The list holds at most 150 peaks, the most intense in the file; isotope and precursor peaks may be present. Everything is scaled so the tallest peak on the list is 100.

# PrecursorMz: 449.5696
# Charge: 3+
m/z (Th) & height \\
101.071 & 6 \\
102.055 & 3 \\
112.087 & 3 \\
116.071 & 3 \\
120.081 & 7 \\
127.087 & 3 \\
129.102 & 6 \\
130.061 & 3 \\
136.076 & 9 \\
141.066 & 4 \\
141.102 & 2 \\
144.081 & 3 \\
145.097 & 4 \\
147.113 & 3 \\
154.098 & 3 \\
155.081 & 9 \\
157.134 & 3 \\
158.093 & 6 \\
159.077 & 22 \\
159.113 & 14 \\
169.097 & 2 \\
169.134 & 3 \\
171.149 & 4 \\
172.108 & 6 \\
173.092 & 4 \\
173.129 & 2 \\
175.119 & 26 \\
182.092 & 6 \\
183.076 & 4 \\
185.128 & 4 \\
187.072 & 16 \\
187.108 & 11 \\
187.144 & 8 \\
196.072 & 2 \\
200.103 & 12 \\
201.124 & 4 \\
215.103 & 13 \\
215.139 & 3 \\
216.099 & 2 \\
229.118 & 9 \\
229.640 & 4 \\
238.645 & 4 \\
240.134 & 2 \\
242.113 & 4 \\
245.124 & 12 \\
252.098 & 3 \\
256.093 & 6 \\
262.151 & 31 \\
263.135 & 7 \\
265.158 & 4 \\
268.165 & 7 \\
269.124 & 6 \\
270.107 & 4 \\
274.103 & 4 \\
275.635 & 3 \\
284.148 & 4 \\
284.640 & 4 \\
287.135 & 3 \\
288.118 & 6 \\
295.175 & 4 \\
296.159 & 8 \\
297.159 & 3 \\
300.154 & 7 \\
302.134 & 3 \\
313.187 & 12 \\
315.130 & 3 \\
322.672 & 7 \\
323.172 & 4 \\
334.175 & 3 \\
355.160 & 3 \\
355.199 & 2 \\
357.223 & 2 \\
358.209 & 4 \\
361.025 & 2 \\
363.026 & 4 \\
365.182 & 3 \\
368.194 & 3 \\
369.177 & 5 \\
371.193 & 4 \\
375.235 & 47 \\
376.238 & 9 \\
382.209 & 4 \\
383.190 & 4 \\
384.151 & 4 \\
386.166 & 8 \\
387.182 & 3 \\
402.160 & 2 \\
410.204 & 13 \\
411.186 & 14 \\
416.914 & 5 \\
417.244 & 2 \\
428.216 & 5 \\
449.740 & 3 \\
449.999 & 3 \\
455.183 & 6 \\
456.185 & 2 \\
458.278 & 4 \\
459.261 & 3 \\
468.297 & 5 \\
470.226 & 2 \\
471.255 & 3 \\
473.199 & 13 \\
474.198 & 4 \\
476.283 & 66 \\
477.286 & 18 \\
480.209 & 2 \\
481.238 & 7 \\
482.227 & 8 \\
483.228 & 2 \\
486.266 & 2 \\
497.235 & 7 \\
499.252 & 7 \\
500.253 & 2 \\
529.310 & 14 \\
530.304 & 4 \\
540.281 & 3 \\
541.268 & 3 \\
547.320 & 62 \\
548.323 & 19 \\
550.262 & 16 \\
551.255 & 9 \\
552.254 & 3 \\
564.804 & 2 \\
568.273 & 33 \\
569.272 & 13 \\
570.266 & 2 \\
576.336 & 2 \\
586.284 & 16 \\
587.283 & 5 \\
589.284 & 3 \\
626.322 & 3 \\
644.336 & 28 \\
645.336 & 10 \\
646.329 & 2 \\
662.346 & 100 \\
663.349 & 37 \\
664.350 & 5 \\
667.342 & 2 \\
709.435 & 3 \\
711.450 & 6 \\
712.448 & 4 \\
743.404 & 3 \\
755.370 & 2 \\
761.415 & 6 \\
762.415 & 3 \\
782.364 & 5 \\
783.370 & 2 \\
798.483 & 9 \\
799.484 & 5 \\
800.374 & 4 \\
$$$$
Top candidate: QAIDASVDATLSR
Reliability: 99%
Molecular formula: C55H95N17O22 | Calculated mass: 1345.6838 Da | Bond coverage: 11 of 12 | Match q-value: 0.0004 | Organism: Burkholderia thailandensis | Order not fixed by the main ion series: Q1-A2
Matched peaks:
* 101.071 = a1
* 112.087 = immonium R-NH3
* 141.066 = internal-AS-H2O
* 145.097 = internal-AT-CO
* 155.081 = internal-AT-H2O
* 157.134 = internal-AI-CO
* 158.093 = y1-NH3
* 159.077 = internal-AS
* 159.113 = internal-SV-CO
* 169.097 = internal-SV-H2O
* 172.108 = a2
* 173.092 = internal-AT
* 173.129 = internal-LS-CO
* 175.119 = y1
* 182.092 = b2-H2O
* 183.076 = b2-NH3
* 185.128 = internal-AI
* 187.072 = internal-DA
* 187.108 = internal-SV
* 187.144 = internal-TL-CO
* 200.103 = b2
* 201.124 = internal-LS
* 215.103 = internal-VD
* 215.139 = internal-TL
* 229.118 = internal-ID
* 229.640 = y4-H2O++
* 238.645 = y4++
* 245.124 = y2-NH3
* 256.093 = internal-DAS-H2O
* 262.151 = y2
* 265.158 = y5-H2O++
* 270.107 = internal-DAT-H2O
* 274.103 = internal-DAS
* 288.118 = internal-DAT
* 295.175 = b3-H2O
* 296.159 = b3-NH3
* 297.159 = b3-NH3 isotope
* 300.154 = internal-AID
* 302.134 = internal-SVD
* 313.187 = b3
* 322.672 = y6-H2O++
* 323.172 = y6-H2O++ isotope
* 357.223 = y3-H2O
* 358.209 = y3-NH3
* 371.193 = internal-AIDA
* 375.235 = y3
* 376.238 = y3 isotope
* 410.204 = b4-H2O
* 411.186 = b4-NH3
* 428.216 = b4
* 459.261 = y4-NH3
* 471.255 = a5
* 476.283 = y4
* 477.286 = y4 isotope
* 481.238 = b5-H2O
* 482.227 = b5-NH3
* 483.228 = b5-NH3 isotope
* 499.252 = b5
* 500.253 = b5 isotope
* 529.310 = y5-H2O
* 547.320 = y5
* 548.323 = y5 isotope
* 568.273 = b6-H2O
* 569.272 = b6-H2O isotope
* 586.284 = b6
* 587.283 = b6 isotope
* 644.336 = y6-H2O
* 645.336 = y6-H2O isotope
* 662.346 = y6
* 663.349 = y6 isotope
* 664.350 = y6 2nd isotope
* 667.342 = b7-H2O
* 743.404 = y7-H2O
* 761.415 = y7
* 762.415 = y7 isotope
* 782.364 = b8-H2O
* 783.370 = b8-H2O isotope
* 800.374 = b8

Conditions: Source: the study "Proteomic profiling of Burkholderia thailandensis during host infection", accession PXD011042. Organisms in this study: Homo sapiens and Burkholderia thailandensis. The study applies BONCAT labelling (azidonorleucine incorporated through an engineered methionyl-tRNA synthetase, then biotin click chemistry and streptavidin enrichment) to Burkholderia thailandensis. It profiles the bacterial proteome during infection of A549 human lung epithelial cells and compares it with bacterial monoculture in LB. Input lysates and enriched eluates were analysed, with three biological replicates per condition for the quantitative comparison. Conditions of this sample: extract: total lysate (input); fraction: gel band 10. Enzymatic digestion was performed using trypsin. MS used: Q Exactive.